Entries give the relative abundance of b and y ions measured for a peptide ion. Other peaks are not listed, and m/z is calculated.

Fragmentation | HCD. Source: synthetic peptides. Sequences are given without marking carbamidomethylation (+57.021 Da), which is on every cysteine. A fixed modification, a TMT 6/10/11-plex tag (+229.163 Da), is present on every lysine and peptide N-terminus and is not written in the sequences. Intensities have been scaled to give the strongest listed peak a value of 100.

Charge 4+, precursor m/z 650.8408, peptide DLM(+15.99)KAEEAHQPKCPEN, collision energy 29
* 133.061[5%] <y1>
* 262.103[2%] <y2>
* 345.197[15%] <b1>
* 359.156[24%] <y3>
* 481.791[4%] <b4++>
* 487.252[31%] <y6++>
* 500.602[36%] <b9+++>
* 517.309[5%] <b5++>
* 519.187[12%] <y4>
* 543.289[100%] <b10+++>
* 551.282[16%] <y7++>
* 581.831[8%] <b6++>
* 619.811[10%] <y8++>
* 655.330[21%] <y9++>
* 681.871[68%] <b8++>
* 694.726[16%] <b12+++>
* 748.069[13%] <b13+++>
* 750.400[56%] <b9++>
* 814.429[18%] <b10++>
* 823.434[3%] <b15+++>
* 876.445[5%] <y5>
* 973.497[70%] <y6>
* 1101.556[4%] <y7>

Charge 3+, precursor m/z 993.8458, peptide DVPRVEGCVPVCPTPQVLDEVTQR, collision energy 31
* 175.119[10%] <y1>
* 303.178[2%] <y2>
* 345.197[16%] <b1>
* 404.225[7%] <y3>
* 444.266[7%] <b2>
* 463.269[21%] <b6++>
* 491.780[2%] <b7++>
* 503.294[10%] <y4>
* 571.795[15%] <b8++>
* 592.817[47%] <y10++>
* 621.329[44%] <b9++>
* 632.336[43%] <y5>
* 643.341[3%] <y11++>
* 669.856[26%] <b10++>
* 691.867[13%] <y12++>
* 719.390[52%] <b11++>
* 747.363[13%] <y6>
* 771.883[24%] <y13++>
* 799.405[100%] <b12++>
* 860.447[24%] <y7>
* 869.943[18%] <y15++>
* 898.455[53%] <b14++>
* 925.530[6%] <b6>
* 959.516[23%] <y8>
* 1011.011[10%] <b16++>
* 1060.545[9%] <b17++>
* 1087.574[8%] <y9>
* 1117.087[4%] <b18++>
* 1142.583[6%] <b8>
* 1174.601[17%] <b19++>
* 1184.627[94%] <y10>
* 1239.122[2%] <b20++>
* 1241.651[42%] <b9>
* 1268.636[5%] <y22++>
* 1285.675[11%] <y11>
* 1318.170[5%] <y23++>
* 1338.704[3%] <b10>
* 1382.727[84%] <y12>
* 1437.772[20%] <b11>
* 1542.758[17%] <y13>
* 1597.803[8%] <b12>
* 1641.827[4%] <y14>
* 1738.879[11%] <y15>
* 1795.903[5%] <b14>

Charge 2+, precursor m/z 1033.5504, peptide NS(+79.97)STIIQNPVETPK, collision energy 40
* 344.213[20%] <b1>
* 376.276[27%] <y1>
* 473.328[100%] <y2>
* 511.211[3%] <b2>
* 574.376[21%] <y3>
* 699.291[2%] <b4>
* 703.419[11%] <y4>
* 802.487[2%] <y5>
* 812.375[3%] <b5>
* 899.540[18%] <y6>
* 925.459[3%] <b6>
* 1013.583[4%] <y7>
* 1053.518[3%] <b7>
* 1167.561[3%] <b8>
* 1254.725[2%] <y9>

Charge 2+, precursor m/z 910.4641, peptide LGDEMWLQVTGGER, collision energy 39
* 175.119[61%] <y1>
* 304.162[4%] <y2>
* 343.254[37%] <b1>
* 361.183[8%] <y3>
* 400.276[13%] <b2>
* 418.204[20%] <y4>
* 515.303[100%] <b3>
* 519.252[20%] <y5>
* 618.321[14%] <y6>
* 644.345[50%] <b4>
* 746.379[18%] <y7>
* 775.386[63%] <b5>
* 859.463[18%] <y8>
* 961.465[42%] <b6>
* 1045.542[13%] <y9>
* 1074.549[22%] <b7>
* 1176.583[15%] <y10>
* 1202.608[14%] <b8>
* 1301.676[3%] <b9>
* 1305.626[29%] <y11>
* 1402.724[1%] <b10>
* 1420.653[2%] <y12>
* 1477.674[13%] <y13>
* 1645.809[3%] <b13>

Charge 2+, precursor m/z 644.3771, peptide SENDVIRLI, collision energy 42
* 132.102[3%] <y1>
* 245.186[7%] <y2>
* 317.202[10%] <b1>
* 401.287[8%] <y3>
* 446.245[13%] <b2>
* 514.371[5%] <y4>
* 522.288[17%] <b7++>
* 560.288[11%] <b3>
* 578.830[2%] <b8++>
* 613.440[33%] <y5>
* 675.315[100%] <b4>
* 728.466[2%] <y6>
* 774.383[36%] <b5>
* 842.509[6%] <y7>
* 887.467[9%] <b6>
* 971.552[4%] <y8>